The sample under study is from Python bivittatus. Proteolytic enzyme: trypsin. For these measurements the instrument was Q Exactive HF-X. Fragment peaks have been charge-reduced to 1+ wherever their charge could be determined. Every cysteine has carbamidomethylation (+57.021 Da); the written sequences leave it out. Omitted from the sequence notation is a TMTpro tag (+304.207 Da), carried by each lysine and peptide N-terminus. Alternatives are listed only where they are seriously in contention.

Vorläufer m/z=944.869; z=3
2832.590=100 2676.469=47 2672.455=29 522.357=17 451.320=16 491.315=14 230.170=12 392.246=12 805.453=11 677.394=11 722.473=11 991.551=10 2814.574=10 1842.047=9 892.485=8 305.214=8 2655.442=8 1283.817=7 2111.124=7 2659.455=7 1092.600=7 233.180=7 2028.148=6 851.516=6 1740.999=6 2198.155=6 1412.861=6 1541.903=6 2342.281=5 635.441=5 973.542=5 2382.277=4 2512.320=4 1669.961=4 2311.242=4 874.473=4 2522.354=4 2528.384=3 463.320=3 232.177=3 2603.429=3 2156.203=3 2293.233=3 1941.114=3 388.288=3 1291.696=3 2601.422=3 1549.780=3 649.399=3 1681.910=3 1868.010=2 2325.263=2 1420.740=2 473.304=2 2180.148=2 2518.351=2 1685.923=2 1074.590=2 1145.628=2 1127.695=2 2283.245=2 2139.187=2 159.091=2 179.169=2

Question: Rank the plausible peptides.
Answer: SVWQSVTAQEEKESIAK [99%]

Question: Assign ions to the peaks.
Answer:
* 451.320 = y1
* 522.357 = y2
* 635.441 = y3
* 722.473 = y4
* 851.516 = y5
* 1283.817 = y6
* 1412.861 = y7
* 1541.903 = y8
* 1669.961 = y9
* 1740.999 = y10
* 1842.047 = y11
* 1941.114 = y12
* 2028.148 = y13
* 2156.203 = y14
* 2342.281 = y15
* 392.246 = b1
* 491.315 = b2
* 677.394 = b3
* 805.453 = b4
* 892.485 = b5
* 991.551 = b6
* 1092.600 = b7
* 1291.696 = b9
* 1420.740 = b10
* 1549.780 = b11
* 2111.124 = b13
* 2198.155 = b14
* 2311.242 = b15
* 2382.277 = b16
* 2139.187 = y14-NH3
* 2325.263 = y15-NH3
* 473.304 = b2-H2O
* 874.473 = b5-H2O
* 973.542 = b6-H2O
* 1074.590 = b7-H2O
* 1145.628 = b8-H2O
* 2180.148 = b14-H2O
* 2293.233 = b15-H2O
* 463.320 = a2
* 649.399 = a3
* 2283.245 = a15
* 2832.590 = precursor
* 159.091 = immonium W
* 305.214 = cleaved tag